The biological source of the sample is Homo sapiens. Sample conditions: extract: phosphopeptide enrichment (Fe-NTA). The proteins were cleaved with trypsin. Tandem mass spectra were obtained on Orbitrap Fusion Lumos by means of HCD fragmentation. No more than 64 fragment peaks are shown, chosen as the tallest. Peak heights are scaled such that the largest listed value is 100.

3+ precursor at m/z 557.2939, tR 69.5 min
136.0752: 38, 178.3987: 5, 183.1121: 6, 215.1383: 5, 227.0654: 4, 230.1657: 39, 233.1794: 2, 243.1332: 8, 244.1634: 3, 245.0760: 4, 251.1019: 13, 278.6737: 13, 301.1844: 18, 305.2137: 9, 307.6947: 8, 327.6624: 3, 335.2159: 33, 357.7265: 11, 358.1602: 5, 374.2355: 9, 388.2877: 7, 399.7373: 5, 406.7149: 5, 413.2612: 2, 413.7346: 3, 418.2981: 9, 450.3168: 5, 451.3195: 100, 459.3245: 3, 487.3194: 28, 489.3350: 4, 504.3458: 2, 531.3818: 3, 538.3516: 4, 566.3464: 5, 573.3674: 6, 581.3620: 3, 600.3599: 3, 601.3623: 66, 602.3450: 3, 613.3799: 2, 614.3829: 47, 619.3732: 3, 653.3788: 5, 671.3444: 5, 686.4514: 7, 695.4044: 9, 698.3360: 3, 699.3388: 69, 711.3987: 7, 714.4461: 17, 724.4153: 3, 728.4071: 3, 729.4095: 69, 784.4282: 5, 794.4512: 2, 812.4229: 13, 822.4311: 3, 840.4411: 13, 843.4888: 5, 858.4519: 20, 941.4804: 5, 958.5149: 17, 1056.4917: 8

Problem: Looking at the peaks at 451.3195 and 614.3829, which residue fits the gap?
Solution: Subtraction gives 163.0634, which matches the residue mass of tyrosine (Y) (163.0633).

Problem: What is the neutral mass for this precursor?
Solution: The calculation (m/z − 1.00728) × 3 returns 1668.860 Da.

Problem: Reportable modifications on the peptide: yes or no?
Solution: Yes. What should be reported: a TMTpro tag on the N-terminus, phosphorylation on S1 and a TMTpro tag on K8.

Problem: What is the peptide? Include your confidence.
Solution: (tmtpro)-S(ph)LNLEDYK(tmtpro), probability 99%

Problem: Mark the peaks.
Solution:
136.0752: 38 [imm. Y], 178.3987: 5 [?], 183.1121: 6 [?], 215.1383: 5 [internal LE-CO], 227.0654: 4 [internal ED-H2O], 230.1657: 39 [?], 233.1794: 2 [?], 243.1332: 8 [internal LE], 244.1634: 3 [?], 245.0760: 4 [internal ED], 251.1019: 13 [?], 278.6737: 13 [?], 301.1844: 18 [?], 305.2137: 9 [cleaved tag], 307.6947: 8 [y2++], 327.6624: 3 [?], 335.2159: 33 [?], 357.7265: 11 [?], 358.1602: 5 [internal LED], 374.2355: 9 [?], 388.2877: 7 [?], 399.7373: 5 [?], 406.7149: 5 [?], 413.2612: 2 [?], 413.7346: 3 [?], 418.2981: 9 [?], 450.3168: 5 [?], 451.3195: 100 [y1], 459.3245: 3 [?], 487.3194: 28 [b2-H3PO4], 489.3350: 4 [?], 504.3458: 2 [?], 531.3818: 3 [?], 538.3516: 4 [?], 566.3464: 5 [?], 573.3674: 6 [?], 581.3620: 3 [?], 600.3599: 3 [?], 601.3623: 66 [b3-H3PO4], 602.3450: 3 [?], 613.3799: 2 [?], 614.3829: 47 [y2], 619.3732: 3 [?], 653.3788: 5 [?], 671.3444: 5 [a3], 686.4514: 7 [?], 695.4044: 9 [?], 698.3360: 3 [?], 699.3388: 69 [b3], 711.3987: 7 [y3-H2O], 714.4461: 17 [b4-H3PO4], 724.4153: 3 [?], 728.4071: 3 [?], 729.4095: 69 [y3], 784.4282: 5 [a4], 794.4512: 2 [?], 812.4229: 13 [b4], 822.4311: 3 [?], 840.4411: 13 [y4-H2O], 843.4888: 5 [b5-H3PO4], 858.4519: 20 [y4], 941.4804: 5 [?], 958.5149: 17 [b6-H3PO4], 1056.4917: 8 [b6]